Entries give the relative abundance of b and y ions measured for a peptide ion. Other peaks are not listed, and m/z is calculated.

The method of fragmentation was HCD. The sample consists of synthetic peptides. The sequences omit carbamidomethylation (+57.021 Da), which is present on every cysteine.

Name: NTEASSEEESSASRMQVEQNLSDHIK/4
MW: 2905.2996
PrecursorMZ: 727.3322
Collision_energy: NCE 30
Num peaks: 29
147.113 5 y_1
216.098 42 b_2
260.197 4 y_2
345.140 9 b_3
397.256 14 y_3
416.178 5 b_4
542.275 2 y_9²⁺
599.315 31 y_5
712.399 11 y_6
721.359 4 y_12²⁺
730.015 4 y_19³⁺
799.409 11 y_13²⁺
802.040 9 y_21³⁺
826.442 26 y_7
831.050 13 y_22³⁺
842.925 25 y_14²⁺
854.729 5 y_23³⁺
878.444 29 y_15²⁺
897.744 5 y_24³⁺
921.960 55 y_16²⁺
954.500 14 y_8
965.476 100 y_17²⁺
1029.997 62 y_18²⁺
1083.543 16 y_9
1094.519 47 y_19²⁺
1159.040 13 y_20²⁺
1182.611 5 y_10
1202.556 14 y_21²⁺
1246.072 11 y_22²⁺

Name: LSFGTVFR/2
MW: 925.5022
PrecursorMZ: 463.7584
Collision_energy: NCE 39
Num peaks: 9
175.119 43 y_1
201.123 21 b_2
322.187 17 y_2
405.213 4 b_4
421.256 15 y_3
522.303 23 y_4
579.325 100 y_5
726.393 78 y_6
813.425 81 y_7

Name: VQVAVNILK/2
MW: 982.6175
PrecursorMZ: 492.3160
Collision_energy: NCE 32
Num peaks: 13
147.113 5 y_1
228.134 70 b_2
260.197 9 y_2
327.203 11 b_3
329.218 2 y_6²⁺
373.281 6 y_3
398.240 18 b_4
487.324 17 y_4
497.308 13 b_5
586.392 14 y_5
657.429 50 y_6
756.498 100 y_7
884.556 6 y_8

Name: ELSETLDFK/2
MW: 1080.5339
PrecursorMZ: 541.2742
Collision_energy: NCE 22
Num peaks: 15
147.113 11 y_1
243.134 27 b_2
294.181 34 y_2
330.166 6 b_3
409.208 35 y_3
420.211 42 y_7²⁺
459.209 2 b_4
476.753 4 y_8²⁺
522.292 33 y_4
560.256 1 b_5
623.340 79 y_5
752.383 28 y_6
788.367 3 b_7
839.415 100 y_7
952.499 1 y_8

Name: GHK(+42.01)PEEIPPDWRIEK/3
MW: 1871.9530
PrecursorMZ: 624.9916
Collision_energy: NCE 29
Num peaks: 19
147.113 6 y_1
195.088 15 b_2
296.148 2 b_5²⁺
360.669 6 b_6²⁺
365.193 38 b_3
366.214 8 y_5²⁺
417.211 4 b_7²⁺
472.253 14 y_7²⁺
520.780 100 y_8²⁺
591.289 5 b_5
720.331 31 b_6
731.420 21 y_5
754.891 8 y_12²⁺
833.415 36 b_7
839.944 3 y_13²⁺
846.447 6 y_6
863.931 2 b_14²⁺
943.500 35 y_7
1040.552 41 y_8

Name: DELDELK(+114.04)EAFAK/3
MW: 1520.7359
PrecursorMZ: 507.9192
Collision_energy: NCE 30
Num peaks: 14
147.113 42 y_1
218.150 34 y_2
245.077 100 b_2
358.161 36 b_3
365.218 22 y_3
404.222 17 y_6²⁺
436.255 37 y_4
460.764 25 y_7²⁺
565.298 78 y_5
582.798 34 y_9²⁺
602.230 12 b_5
639.340 44 y_10²⁺
807.436 43 y_6
920.520 20 y_7

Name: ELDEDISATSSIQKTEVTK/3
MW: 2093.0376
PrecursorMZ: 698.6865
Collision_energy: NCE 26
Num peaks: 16
147.113 3 y_1
243.134 7 b_2
248.160 3 y_2
517.298 1 y_9²⁺
560.814 4 y_10²⁺
577.319 1 y_5
602.230 1 b_5
611.338 10 y_11²⁺
646.856 19 y_12²⁺
690.372 100 y_13²⁺
746.914 34 y_14²⁺
804.428 47 y_15²⁺
833.473 2 y_7
868.949 18 y_16²⁺
926.463 53 y_17²⁺
1120.621 2 y_10

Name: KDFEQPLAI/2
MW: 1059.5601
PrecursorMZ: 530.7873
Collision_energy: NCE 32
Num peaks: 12
132.102 38 y_1
203.139 30 y_2
244.129 4 b_2
324.653 16 b_5²⁺
373.179 11 b_6²⁺
391.198 3 b_3
413.276 8 y_4
520.240 8 b_4
648.299 100 b_5
745.352 8 b_6
858.436 28 b_7
929.473 17 b_8

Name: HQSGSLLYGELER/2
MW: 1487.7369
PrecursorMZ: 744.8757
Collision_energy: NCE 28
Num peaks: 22
175.119 9 y_1
266.125 74 b_2
304.162 1 y_2
353.157 7 b_3
410.178 2 b_4
417.246 6 y_3
497.210 4 b_5
546.288 1 y_4
603.310 17 y_5
610.294 5 b_6
676.346 12 y_12²⁺
723.378 8 b_7
766.373 24 y_6
879.457 16 y_7
886.442 4 b_8
992.541 7 y_8
1072.506 3 b_10
1079.573 5 y_9
1136.595 19 y_10
1223.627 100 y_11
1314.632 3 b_12
1351.685 24 y_12

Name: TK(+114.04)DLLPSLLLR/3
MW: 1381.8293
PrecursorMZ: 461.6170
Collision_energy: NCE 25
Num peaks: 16
175.119 2 y_1
286.656 2 b_4²⁺
288.203 6 y_2
343.198 2 b_5²⁺
344.193 2 b_2
349.732 100 y_6²⁺
391.724 1 b_6²⁺
401.287 16 y_3
459.220 4 b_3
514.371 15 y_4
572.304 41 b_4
601.403 30 y_5
685.388 44 b_5
698.456 64 y_6
869.473 3 b_7
982.557 1 b_8

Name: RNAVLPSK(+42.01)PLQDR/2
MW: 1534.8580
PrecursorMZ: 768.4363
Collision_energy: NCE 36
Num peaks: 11
175.119 100 y_1
441.257 11 b_4
554.341 42 b_5
628.341 18 y_5
738.426 12 b_7
908.531 39 b_8
982.532 86 y_8
1095.616 38 y_9
1118.668 10 b_10
1361.754 47 b_12
1379.764 52 y_12